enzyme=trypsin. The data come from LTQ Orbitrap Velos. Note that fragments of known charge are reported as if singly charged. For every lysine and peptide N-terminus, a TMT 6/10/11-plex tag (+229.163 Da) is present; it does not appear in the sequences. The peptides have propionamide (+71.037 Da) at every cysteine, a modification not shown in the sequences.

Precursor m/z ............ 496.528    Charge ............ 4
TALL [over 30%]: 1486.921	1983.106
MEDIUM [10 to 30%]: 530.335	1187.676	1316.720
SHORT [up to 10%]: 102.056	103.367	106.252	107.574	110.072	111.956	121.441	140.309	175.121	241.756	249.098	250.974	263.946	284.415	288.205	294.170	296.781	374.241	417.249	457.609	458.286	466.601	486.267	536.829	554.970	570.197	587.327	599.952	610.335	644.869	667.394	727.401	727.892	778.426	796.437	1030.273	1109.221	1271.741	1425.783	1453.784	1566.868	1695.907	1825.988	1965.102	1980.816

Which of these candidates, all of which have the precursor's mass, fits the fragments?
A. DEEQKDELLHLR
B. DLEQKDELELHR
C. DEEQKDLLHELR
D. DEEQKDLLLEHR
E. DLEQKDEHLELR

Answer: E

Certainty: 99%
Fragment matches: 175.121: y1 +R, 288.205: y2 +L, 417.249: y3 +E, 530.335: y4 +L, 667.394: y5 +H, 796.437: y6 +E, 458.286: b2 +DL, 587.327: b3 +E, 536.829: b5^2 +QK, 1187.676: b6 +D, 1316.720: b7 +E, 1453.784: b8 +H, 727.401: b8^2, 1566.868: b9 +L, 1695.907: b10 +E, 778.426: y6-H2O, 1425.783: a8, 1983.106: p, 102.056: imm(E), 110.072: imm(H)